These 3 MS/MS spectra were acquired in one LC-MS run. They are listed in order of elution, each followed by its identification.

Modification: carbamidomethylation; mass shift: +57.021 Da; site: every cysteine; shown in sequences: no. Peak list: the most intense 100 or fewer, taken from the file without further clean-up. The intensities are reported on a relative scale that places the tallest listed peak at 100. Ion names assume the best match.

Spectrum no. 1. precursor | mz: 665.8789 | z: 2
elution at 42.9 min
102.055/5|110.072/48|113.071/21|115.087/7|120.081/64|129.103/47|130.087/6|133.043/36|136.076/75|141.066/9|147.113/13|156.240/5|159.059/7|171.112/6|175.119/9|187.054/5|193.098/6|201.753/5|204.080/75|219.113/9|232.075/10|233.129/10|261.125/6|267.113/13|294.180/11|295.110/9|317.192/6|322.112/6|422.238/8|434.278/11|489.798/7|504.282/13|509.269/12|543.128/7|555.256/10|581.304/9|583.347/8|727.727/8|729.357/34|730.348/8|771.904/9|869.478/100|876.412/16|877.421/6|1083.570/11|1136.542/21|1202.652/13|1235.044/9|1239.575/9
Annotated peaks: 869.478 is y8 | 136.076 is Imm-Y | 1202.652 is y11 | 175.119 is y1 | 317.192 is y3
Candidate: KYGIPLNIDAAR (fairly high)
PTMs: none; Explained intensity: 24%; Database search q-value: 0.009; Observed mass: 1329.743 Da
Probable second peptide in the scan: CACSNHEPYFGYSGAFK, charge 3, m/z 665.61; its peaks: 147.113 is y1 | 232.075 is b2 | 294.180 is y2 | 422.238 is y4 | 509.269 is y5 | 729.357 is y7 | 1136.542 is y10

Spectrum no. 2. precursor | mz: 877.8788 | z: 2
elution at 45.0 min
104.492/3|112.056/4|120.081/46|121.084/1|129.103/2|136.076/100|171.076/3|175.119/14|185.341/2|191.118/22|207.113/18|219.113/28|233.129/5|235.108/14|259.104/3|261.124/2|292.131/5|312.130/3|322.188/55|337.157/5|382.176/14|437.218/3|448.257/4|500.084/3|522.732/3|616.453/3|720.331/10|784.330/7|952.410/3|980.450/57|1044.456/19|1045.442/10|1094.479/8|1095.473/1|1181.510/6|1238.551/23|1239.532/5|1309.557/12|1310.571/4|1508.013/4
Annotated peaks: 136.076 is Imm-Y | 980.450 is y8-CH4SO | 322.188 is y2 | 120.081 is Imm-F | 219.113 is b2 | 1238.551 is y11-CH4SO | 191.118 is a2 | 1044.456 is y8 | 207.113 is AY-CO internal | 382.176 is b3 | 235.108 is AY internal | 175.119 is y1 | 720.331 is y6-CH4SO | 784.330 is y6 | 233.129 is PY-CO internal | 292.131 is YAG internal | 522.732 is y8^2+ | 437.218 is y3 | 259.104 is GSN internal | 261.124 is PY internal | 121.084 is Imm-F isotope
Candidate: FAYAGSNPYAM(ox)EDFR (high)
PTMs: oxidation on M11; Explained intensity: 84%; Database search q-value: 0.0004; Observed mass: 1753.743 Da

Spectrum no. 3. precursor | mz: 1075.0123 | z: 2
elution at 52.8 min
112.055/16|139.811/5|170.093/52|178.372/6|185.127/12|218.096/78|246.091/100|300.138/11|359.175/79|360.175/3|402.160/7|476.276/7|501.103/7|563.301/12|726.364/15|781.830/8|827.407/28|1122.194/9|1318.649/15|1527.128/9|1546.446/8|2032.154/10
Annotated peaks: 246.091 is b2 | 359.175 is b3 | 218.096 is a2 | 827.407 is y7 | 726.364 is y6 | 1318.649 is y12 | 563.301 is y5 | 185.127 is IA internal | 476.276 is y4 | 402.160 is ATND internal | 360.175 is b3 isotope
Candidate: NMIAATNDTSGFVTYSSELK (fairly high)
PTMs: none; Explained intensity: 72%; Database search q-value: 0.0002; Observed mass: 2148.010 Da

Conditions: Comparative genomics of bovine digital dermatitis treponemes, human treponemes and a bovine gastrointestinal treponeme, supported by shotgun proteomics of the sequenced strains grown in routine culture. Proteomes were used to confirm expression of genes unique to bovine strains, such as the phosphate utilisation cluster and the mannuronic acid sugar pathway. Sample details: organism: Treponema pedis; material: cell pellet. Proteolysis was carried out with trypsin. Note that the instrument was Q Exactive.